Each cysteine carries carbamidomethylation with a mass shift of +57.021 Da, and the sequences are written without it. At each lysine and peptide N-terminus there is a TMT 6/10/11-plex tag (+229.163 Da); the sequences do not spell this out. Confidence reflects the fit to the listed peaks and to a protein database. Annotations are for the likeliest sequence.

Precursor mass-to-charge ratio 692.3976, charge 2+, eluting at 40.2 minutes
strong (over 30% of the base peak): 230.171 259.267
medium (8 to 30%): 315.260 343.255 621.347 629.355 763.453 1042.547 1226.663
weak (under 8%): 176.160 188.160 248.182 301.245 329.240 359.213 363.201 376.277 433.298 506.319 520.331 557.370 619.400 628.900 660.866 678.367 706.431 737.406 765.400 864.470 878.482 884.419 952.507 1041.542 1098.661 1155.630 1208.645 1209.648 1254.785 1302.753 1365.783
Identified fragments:
230.171	cleaved tag
315.260	a1
343.255	b1
376.277	y1
433.298	y2
506.319	b2
520.331	y3
619.400	y4
621.347	b3
678.367	b4
706.431	y5
737.406	a5
763.453	y6
765.400	b5
864.470	b6
878.482	y7
1041.542	y8
Candidates, best first:
  IYDGSVSGK, probability 0.99
Modified residues: only the fixed ones
Explained intensity: 38%
Protein match: ATP synthase subunit delta (atpH, P37811)
Location: 160-168
Taxon: Bacillus subtilis

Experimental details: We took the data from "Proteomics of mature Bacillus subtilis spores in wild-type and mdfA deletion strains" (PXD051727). Source species: Bacillus subtilis PY79. Recorded for this sample: strain: PY79; material: mature spores; extract: high pH reversed-phase peptide fraction; fraction: 4. The proteins were cleaved with trypsin. The experiment used Orbitrap Fusion as its mass spectrometer.